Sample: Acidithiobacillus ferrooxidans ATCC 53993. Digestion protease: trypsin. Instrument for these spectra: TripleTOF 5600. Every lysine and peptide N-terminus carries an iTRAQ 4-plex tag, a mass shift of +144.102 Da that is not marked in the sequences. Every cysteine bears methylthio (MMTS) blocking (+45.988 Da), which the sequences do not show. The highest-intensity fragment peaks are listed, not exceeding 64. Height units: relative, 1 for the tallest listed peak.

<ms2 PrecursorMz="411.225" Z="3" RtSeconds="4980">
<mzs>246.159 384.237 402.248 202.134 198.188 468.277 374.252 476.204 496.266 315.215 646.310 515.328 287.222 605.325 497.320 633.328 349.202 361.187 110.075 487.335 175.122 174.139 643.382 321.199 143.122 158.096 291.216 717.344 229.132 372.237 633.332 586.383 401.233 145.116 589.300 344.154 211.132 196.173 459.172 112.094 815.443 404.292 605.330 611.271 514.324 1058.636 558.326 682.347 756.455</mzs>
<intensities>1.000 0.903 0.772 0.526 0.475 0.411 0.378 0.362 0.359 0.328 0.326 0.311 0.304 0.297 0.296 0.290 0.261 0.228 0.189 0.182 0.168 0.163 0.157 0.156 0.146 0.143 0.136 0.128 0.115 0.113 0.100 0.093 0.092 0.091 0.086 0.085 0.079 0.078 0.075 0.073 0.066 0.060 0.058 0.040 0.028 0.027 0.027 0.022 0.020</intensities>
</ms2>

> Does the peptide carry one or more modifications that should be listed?
No reportable modification.

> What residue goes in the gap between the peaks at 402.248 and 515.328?
Measured gap 113.080 versus residue mass 113.084: a match to leucine or isoleucine (L/I).

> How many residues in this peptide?
11 amino acid residues.

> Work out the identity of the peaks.
175.122 = y1+, 246.159 = y2+, 361.187 = y3+, 476.204 = y4+, 589.300 = y5+, 646.310 = y6+, 717.344 = y7+, 202.134 = b1+, 315.215 = b2+, 402.248 = b3+, 515.328 = b4+, 643.382 = b6+, 229.132 = y2-NH3+, 344.154 = y3-NH3+, 384.237 = b3-H2O+, 497.320 = b4-H2O+, 287.222 = a2+, 374.252 = a3+, 487.335 = a4+

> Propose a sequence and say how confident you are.
GLSLAGLDDAR
Certainty: 0.99

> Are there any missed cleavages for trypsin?
No site was missed.

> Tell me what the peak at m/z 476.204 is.
The peak at m/z 476.204 comes from y4+, that is, the last 4 residues (DDAR), charge 1+.